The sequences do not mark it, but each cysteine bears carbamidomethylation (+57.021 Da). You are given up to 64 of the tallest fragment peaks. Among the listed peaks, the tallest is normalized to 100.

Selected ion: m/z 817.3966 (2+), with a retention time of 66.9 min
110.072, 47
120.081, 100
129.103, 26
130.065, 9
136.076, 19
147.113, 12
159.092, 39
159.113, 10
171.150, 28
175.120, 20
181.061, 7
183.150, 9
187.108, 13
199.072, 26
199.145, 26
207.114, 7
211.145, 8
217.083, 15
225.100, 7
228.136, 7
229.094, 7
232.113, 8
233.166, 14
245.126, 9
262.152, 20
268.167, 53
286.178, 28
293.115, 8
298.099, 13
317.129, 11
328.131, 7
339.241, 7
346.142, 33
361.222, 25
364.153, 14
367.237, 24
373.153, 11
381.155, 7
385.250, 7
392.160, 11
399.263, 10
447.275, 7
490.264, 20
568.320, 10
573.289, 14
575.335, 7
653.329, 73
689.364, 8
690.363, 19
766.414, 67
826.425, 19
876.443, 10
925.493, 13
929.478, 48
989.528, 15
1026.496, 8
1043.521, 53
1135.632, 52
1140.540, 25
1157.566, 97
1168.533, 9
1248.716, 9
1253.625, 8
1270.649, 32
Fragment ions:
immonium F 120.081
immonium Y 136.076
internal-VS-CO 159.113
y(1) 175.120
internal-VS 187.108
b(2)-H2O 199.072
b(2) 217.083
internal-LN 228.136
internal-NN 229.094
y(2)-NH3 245.126
y(2) 262.152
internal-YE 293.115
b(3)-H2O 346.142
y(3) 361.222
b(3) 364.153
internal-NNY 392.160
y(4) 490.264
y(5) 653.329
y(6) 766.414
y(7) 929.478
y(8)-NH3 1026.496
y(8) 1043.521
y(9)-NH3 1140.540
y(9) 1157.566
y(10)-NH3 1253.625
y(10) 1270.649
Possible sequences:
  ESFLNNYIYEVSR 99%
Chemical formula: C74H108N18O24 | Theoretical neutral mass: 1632.7784 Da | Bond coverage: 11 of 12 | Measured neutral mass: 1632.779 Da | Order not shown by the fragments: E1-S2

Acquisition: The sample material stems from Zalophus californianus. Sample conditions: material: plasma, undepleted. Digest: trypsin. Note that the instrument was Orbitrap Fusion Lumos.